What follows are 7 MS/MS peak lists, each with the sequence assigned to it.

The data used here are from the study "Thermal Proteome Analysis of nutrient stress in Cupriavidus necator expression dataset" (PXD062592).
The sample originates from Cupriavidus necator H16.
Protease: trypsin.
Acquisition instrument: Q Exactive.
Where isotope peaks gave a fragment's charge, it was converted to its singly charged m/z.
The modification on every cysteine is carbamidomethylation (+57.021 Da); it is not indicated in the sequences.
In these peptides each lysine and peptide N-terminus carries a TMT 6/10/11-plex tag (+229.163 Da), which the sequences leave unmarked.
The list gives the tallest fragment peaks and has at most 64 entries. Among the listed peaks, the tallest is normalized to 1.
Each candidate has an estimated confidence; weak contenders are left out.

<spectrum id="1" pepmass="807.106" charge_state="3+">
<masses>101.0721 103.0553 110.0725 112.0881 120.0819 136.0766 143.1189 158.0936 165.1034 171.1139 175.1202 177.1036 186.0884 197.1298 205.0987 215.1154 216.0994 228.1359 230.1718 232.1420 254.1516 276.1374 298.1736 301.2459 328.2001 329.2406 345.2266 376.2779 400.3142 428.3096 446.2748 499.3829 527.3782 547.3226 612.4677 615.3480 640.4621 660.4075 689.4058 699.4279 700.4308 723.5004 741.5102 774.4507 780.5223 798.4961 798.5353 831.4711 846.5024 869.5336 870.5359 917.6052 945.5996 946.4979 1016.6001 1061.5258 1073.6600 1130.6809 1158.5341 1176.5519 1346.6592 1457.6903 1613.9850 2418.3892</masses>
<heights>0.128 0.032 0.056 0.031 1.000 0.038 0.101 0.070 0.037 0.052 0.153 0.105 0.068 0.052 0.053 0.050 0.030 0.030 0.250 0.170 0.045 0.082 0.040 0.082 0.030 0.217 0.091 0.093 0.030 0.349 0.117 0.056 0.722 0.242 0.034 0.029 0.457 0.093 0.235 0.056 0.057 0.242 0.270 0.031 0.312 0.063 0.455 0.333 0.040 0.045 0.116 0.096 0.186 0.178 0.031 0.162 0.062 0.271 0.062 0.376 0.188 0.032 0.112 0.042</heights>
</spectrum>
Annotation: 175.1202 -> y_1, 232.1420 -> y_2, 345.2266 -> y_3, 446.2748 -> y_4, 547.3226 -> y_5, 660.4075 -> y_6, 774.4507 -> y_7, 831.4711 -> y_8, 946.4979 -> y_9, 1061.5258 -> y_10, 1176.5519 -> y_11, 1346.6592 -> y_13, 329.2406 -> b_1, 428.3096 -> b_2, 527.3782 -> b_3, 640.4621 -> b_4, 741.5102 -> b_5, 798.5353 -> b_6, 945.5996 -> b_7, 1073.6600 -> b_8, 1130.6809 -> b_9, 158.0936 -> y_1-NH3, 215.1154 -> y_2-NH3, 328.2001 -> y_3-NH3, 1158.5341 -> y_11-H2O, 1457.6903 -> y_14-NH3, 723.5004 -> b_5-H2O, 780.5223 -> b_6-H2O, 301.2459 -> a_1, 400.3142 -> a_2, 499.3829 -> a_3, 612.4677 -> a_4, 917.6052 -> a_7, 143.1189 -> int. GI-CO, 171.1139 -> int. GI, 177.1036 -> int. GF-CO, 186.0884 -> int. QG, 205.0987 -> int. GF, 228.1359 -> int. NI, 276.1374 -> int. FQ, 101.0721 -> imm(Q), 112.0881 -> imm(R-NH3), 120.0819 -> imm(F), 230.1718 -> tag ion
Top hit: VVVITGFQGIDDDGNITTLGR
Conf.: 99%
Lower-ranked matches: nothing close
Chemical formula: C103[13C]4H176N27[15N]O35
Calculated monoisotopic mass: 2418.2957 Da
Cleavages seen: 20 of 20
Source protein: Aspartokinase (lysC, Q0KCA5)

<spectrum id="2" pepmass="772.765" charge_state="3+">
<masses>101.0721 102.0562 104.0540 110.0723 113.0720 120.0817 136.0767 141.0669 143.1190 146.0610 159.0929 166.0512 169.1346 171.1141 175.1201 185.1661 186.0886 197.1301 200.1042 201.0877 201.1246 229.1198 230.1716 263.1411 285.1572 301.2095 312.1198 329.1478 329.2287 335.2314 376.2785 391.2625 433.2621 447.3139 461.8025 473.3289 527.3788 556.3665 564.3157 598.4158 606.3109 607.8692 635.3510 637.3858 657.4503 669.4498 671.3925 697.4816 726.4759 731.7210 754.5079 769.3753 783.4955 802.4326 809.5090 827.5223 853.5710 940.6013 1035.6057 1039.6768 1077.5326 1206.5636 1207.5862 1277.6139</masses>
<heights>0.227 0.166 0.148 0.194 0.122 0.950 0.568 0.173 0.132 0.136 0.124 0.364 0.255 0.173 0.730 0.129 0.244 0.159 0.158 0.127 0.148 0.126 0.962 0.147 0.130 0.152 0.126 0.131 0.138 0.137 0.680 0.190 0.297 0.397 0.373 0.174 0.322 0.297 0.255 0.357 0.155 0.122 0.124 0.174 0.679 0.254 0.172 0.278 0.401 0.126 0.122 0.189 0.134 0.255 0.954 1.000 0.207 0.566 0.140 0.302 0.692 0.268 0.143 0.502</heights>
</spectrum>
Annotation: 175.1201 -> y_1, 564.3157 -> y_4, 635.3510 -> y_5, 1077.5326 -> y_10, 1206.5636 -> y_11, 1277.6139 -> y_12, 556.3665 -> b_4, 669.4498 -> b_5, 726.4759 -> b_6, 827.5223 -> b_7, 940.6013 -> b_8, 1039.6768 -> b_9, 809.5090 -> b_7-H2O, 186.0886 -> int. GGA, 285.1572 -> int. GGLG, 329.1478 -> int. AQE, 101.0721 -> imm(Q), 102.0562 -> imm(E), 120.0817 -> imm(F), 230.1716 -> tag ion
Top hit: VLGGLGTLVAEGGAQEAFLER
Conf.: 99%
Lower-ranked matches: nothing close
Chemical formula: C100[13C]4H171N26[15N]O32
Calculated monoisotopic mass: 2315.2688 Da
Cleavages seen: 11 of 20
Source protein: Flp pilus assembly ATPase (cpaE2, Q0K4T7)

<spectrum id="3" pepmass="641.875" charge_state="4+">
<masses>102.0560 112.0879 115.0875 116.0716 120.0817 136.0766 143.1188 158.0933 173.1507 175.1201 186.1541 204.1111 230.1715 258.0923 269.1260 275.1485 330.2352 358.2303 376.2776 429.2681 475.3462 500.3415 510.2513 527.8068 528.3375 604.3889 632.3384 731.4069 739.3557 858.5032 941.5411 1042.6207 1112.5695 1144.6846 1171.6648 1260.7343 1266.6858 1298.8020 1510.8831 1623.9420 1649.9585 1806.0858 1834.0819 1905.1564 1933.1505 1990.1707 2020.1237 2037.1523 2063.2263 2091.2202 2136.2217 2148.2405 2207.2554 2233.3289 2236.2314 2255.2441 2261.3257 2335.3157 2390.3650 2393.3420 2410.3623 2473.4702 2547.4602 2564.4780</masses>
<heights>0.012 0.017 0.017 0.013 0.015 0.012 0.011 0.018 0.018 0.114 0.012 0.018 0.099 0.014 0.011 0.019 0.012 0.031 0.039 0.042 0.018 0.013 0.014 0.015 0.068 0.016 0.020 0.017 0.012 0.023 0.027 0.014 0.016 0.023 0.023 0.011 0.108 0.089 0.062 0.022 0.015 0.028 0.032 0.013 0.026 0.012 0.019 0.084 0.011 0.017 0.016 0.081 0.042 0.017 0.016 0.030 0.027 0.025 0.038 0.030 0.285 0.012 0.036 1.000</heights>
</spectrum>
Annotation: 175.1201 -> y_1, 632.3384 -> y_6, 731.4069 -> y_7, 941.5411 -> y_9, 1298.8020 -> y_10, 1510.8831 -> y_12, 2037.1523 -> y_16, 2136.2217 -> y_17, 2207.2554 -> y_18, 358.2303 -> b_1, 429.2681 -> b_2, 528.3375 -> b_3, 527.8068 -> b_7^2, 1266.6858 -> b_9, 1623.9420 -> b_10, 1834.0819 -> b_12, 1933.1505 -> b_13, 1990.1707 -> b_14, 2091.2202 -> b_15, 2148.2405 -> b_16, 2261.3257 -> b_17, 2390.3650 -> b_18, 158.0933 -> y_1-NH3, 1649.9585 -> y_13-NH3, 2020.1237 -> y_16-NH3, 330.2352 -> a_1, 500.3415 -> a_3, 1806.0858 -> a_12, 1905.1564 -> a_13, 2063.2263 -> a_15, 2233.3289 -> a_17, 2564.4780 -> parent, 739.3557 -> int. PCLRPD, 102.0560 -> imm(E), 112.0879 -> imm(R-NH3), 230.1715 -> tag ion
Top hit: QAVPCLRPDKPLVGTGIER
Conf.: 99%
Lower-ranked matches: nothing close
Chemical formula: C107[13C]8H196N30[15N]2O31S
Calculated monoisotopic mass: 2563.4674 Da
Cleavages seen: 13 of 18
Source protein: DNA-directed RNA polymerase subunit beta (rpoB, Q0K606)

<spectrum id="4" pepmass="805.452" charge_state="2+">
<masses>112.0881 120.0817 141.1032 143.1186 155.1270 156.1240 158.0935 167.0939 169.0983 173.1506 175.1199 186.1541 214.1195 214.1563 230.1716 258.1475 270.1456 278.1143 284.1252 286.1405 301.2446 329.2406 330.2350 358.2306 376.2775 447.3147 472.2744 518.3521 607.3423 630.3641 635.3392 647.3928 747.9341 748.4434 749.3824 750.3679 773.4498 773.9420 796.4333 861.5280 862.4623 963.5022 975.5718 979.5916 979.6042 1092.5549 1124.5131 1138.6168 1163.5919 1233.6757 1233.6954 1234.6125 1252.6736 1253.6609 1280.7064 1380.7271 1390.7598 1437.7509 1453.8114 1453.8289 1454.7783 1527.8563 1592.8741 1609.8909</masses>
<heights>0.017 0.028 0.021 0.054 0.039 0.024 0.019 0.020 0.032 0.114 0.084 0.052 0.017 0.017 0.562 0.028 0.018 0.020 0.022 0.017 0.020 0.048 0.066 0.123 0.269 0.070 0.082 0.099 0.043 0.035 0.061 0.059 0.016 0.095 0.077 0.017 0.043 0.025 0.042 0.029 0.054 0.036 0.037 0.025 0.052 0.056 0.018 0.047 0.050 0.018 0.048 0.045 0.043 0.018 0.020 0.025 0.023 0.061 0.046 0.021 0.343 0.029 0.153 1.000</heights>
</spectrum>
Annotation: 376.2775 -> y_1, 447.3147 -> y_2, 518.3521 -> y_3, 647.3928 -> y_4, 748.4434 -> y_5, 861.5280 -> y_6, 975.5718 -> y_7, 1252.6736 -> y_9, 358.2306 -> b_1, 472.2744 -> b_2, 635.3392 -> b_3, 749.3824 -> b_4, 862.4623 -> b_5, 963.5022 -> b_6, 1092.5549 -> b_7, 1163.5919 -> b_8, 630.3641 -> y_4-NH3, 330.2350 -> a_1, 607.3423 -> a_3, 230.1716 -> tag ion
Top hit: QNYNLTEAAK
Conf.: 99%
Lower-ranked matches: nothing close
Chemical formula: C65[13C]8H118N16[15N]2O22
Calculated monoisotopic mass: 1608.8877 Da
Cleavages seen: 9 of 9

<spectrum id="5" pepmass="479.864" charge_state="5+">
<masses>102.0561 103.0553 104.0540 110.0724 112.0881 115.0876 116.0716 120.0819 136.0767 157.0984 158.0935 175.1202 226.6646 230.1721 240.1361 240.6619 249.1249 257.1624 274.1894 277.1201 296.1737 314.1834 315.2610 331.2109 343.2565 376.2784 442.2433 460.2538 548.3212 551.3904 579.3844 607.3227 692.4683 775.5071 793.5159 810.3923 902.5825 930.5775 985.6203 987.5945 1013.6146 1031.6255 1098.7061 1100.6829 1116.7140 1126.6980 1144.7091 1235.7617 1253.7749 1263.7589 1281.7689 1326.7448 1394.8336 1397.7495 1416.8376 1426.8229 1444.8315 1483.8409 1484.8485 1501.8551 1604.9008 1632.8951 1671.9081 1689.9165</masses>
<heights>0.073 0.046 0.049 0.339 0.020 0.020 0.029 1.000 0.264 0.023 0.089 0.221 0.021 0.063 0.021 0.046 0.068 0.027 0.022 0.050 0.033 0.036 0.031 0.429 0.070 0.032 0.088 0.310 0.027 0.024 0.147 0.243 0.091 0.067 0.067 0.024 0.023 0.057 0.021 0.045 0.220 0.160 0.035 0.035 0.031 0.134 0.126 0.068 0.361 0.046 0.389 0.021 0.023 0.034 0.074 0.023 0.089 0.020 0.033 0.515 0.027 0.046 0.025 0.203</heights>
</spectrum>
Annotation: 175.1202 -> y_1, 274.1894 -> y_2, 331.2109 -> y_3, 460.2538 -> y_4, 607.3227 -> y_5, 343.2565 -> b_1, 240.6619 -> b_2^2, 579.3844 -> b_3, 692.4683 -> b_4, 793.5159 -> b_5, 930.5775 -> b_6, 1031.6255 -> b_7, 1144.7091 -> b_8, 1281.7689 -> b_9, 1444.8315 -> b_10, 1501.8551 -> b_11, 1632.8951 -> b_12, 1689.9165 -> b_13, 158.0935 -> y_1-NH3, 257.1624 -> y_2-NH3, 314.1834 -> y_3-NH3, 442.2433 -> y_4-H2O, 775.5071 -> b_5-H2O, 1013.6146 -> b_7-H2O, 1126.6980 -> b_8-H2O, 1263.7589 -> b_9-H2O, 1426.8229 -> b_10-H2O, 1483.8409 -> b_11-H2O, 1671.9081 -> b_13-H2O, 315.2610 -> a_1, 551.3904 -> a_3, 902.5825 -> a_6, 1116.7140 -> a_8, 1253.7749 -> a_9, 1416.8376 -> a_10, 1604.9008 -> a_12, 157.0984 -> int. GV, 249.1249 -> int. FE-CO, 277.1201 -> int. FE, 102.0561 -> imm(E), 104.0540 -> imm(M), 110.0724 -> imm(H), 112.0881 -> imm(R-NH3), 120.0819 -> imm(F), 136.0767 -> imm(Y), 230.1721 -> tag ion, 1484.8485 -> b_11-H2O 13C
Top hit: IHVLTHTLHYGMGVFEGVR
Conf.: 99%
Lower-ranked matches: nothing close
Chemical formula: C107[13C]4H172N29[15N]O27S
Calculated monoisotopic mass: 2394.2833 Da
Cleavages seen: 18 of 18
Source protein: Branched-chain-amino-acid aminotransferase (ilvE, Q0KE61)

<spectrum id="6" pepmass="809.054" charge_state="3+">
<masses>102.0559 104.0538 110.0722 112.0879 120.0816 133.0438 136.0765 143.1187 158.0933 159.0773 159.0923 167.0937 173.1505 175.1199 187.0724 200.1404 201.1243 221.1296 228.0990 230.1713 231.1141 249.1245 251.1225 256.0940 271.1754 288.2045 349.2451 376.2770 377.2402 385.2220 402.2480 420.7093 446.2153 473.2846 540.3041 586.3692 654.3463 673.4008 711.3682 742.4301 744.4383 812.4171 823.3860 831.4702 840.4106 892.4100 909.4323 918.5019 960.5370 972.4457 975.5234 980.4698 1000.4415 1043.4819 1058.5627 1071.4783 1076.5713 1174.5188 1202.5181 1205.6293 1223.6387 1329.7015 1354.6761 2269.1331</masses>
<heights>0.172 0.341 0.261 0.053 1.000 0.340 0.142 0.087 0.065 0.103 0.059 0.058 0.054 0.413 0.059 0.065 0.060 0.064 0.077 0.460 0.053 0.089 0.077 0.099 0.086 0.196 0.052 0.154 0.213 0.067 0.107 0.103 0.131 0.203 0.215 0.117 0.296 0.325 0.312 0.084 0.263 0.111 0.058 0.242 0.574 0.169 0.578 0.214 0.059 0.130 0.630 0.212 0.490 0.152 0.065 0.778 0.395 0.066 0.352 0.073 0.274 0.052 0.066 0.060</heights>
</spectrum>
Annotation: 175.1199 -> y_1, 288.2045 -> y_2, 402.2480 -> y_3, 473.2846 -> y_4, 586.3692 -> y_5, 673.4008 -> y_6, 744.4383 -> y_7, 831.4702 -> y_8, 918.5019 -> y_9, 975.5234 -> y_10, 1076.5713 -> y_11, 1223.6387 -> y_12, 1354.6761 -> y_13, 377.2402 -> b_1, 540.3041 -> b_2, 654.3463 -> b_3, 711.3682 -> b_4, 840.4106 -> b_5, 1000.4415 -> b_6, 1071.4783 -> b_7, 1202.5181 -> b_8, 158.0933 -> y_1-NH3, 271.1754 -> y_2-NH3, 385.2220 -> y_3-NH3, 1058.5627 -> y_11-H2O, 1205.6293 -> y_12-H2O, 823.3860 -> b_5-NH3, 349.2451 -> a_1, 812.4171 -> a_5, 972.4457 -> a_6, 1043.4819 -> a_7, 1174.5188 -> a_8, 159.0773 -> int. TG, 187.0724 -> int. GE, 201.1243 -> int. SL, 221.1296 -> int. FT-CO, 231.1141 -> int. FT-H2O, 249.1245 -> int. FT, 102.0559 -> imm(E), 104.0538 -> imm(M), 112.0879 -> imm(R-NH3), 120.0816 -> imm(F), 133.0438 -> imm(C(cam)), 136.0765 -> imm(Y), 230.1713 -> tag ion
Top hit: FYNGECAMFTGSSASLANIR
Conf.: 99%
Lower-ranked matches: nothing close
Chemical formula: C102[13C]4H162N27[15N]O33S2
Calculated monoisotopic mass: 2424.1405 Da
Cleavages seen: 19 of 19
Source protein: sn-glycerol-3-phosphate-binding periplasmic protein UgpB (ugpB, Q0K995)

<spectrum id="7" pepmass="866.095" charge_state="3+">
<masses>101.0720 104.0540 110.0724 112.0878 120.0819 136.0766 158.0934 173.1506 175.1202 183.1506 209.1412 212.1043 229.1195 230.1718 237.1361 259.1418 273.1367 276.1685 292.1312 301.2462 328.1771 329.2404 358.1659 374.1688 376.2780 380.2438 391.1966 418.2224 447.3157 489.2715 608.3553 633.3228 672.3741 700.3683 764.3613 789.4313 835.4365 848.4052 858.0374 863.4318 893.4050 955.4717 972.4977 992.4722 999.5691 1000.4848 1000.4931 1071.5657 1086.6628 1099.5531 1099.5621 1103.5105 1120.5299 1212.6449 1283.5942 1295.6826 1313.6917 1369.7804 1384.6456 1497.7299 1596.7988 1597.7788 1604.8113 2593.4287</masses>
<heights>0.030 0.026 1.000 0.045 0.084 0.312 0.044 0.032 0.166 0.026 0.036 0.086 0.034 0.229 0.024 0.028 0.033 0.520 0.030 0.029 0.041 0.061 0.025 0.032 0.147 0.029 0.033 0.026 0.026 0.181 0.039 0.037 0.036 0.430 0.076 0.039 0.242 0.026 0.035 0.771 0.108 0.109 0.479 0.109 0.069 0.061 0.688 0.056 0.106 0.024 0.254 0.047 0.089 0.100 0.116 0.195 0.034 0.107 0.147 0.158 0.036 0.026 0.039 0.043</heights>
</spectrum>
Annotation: 175.1202 -> y_1, 276.1685 -> y_2, 391.1966 -> y_3, 633.3228 -> y_5, 764.3613 -> y_6, 893.4050 -> y_7, 992.4722 -> y_8, 1120.5299 -> y_9, 1283.5942 -> y_10, 1384.6456 -> y_11, 1497.7299 -> y_12, 1596.7988 -> y_13, 329.2404 -> b_1, 489.2715 -> b_2, 700.3683 -> b_4, 863.4318 -> b_5, 1000.4848 -> b_6, 1099.5531 -> b_7, 1212.6449 -> b_8, 1313.6917 -> b_9, 1604.8113 -> b_11, 158.0934 -> y_1-NH3, 259.1418 -> y_2-NH3, 374.1688 -> y_3-NH3, 1103.5105 -> y_9-NH3, 1295.6826 -> b_9-H2O, 301.2462 -> a_1, 672.3741 -> a_4, 835.4365 -> a_5, 972.4977 -> a_6, 1071.5657 -> a_7, 209.1412 -> int. HV-CO, 212.1043 -> int. PN, 229.1195 -> int. VE, 237.1361 -> int. HV, 292.1312 -> int. YQ, 101.0720 -> imm(Q), 104.0540 -> imm(M), 110.0724 -> imm(H), 112.0878 -> imm(R-NH3), 136.0766 -> imm(Y), 230.1718 -> tag ion
Top hit: VCPNYHVLTYQVEMLEDTR
Conf.: 99%
Lower-ranked matches: nothing close
Chemical formula: C111[13C]4H179N28[15N]O35S2
Calculated monoisotopic mass: 2595.2664 Da
Cleavages seen: 16 of 18
Source protein: Universal stress protein (H16_A2649, Q0K8E2)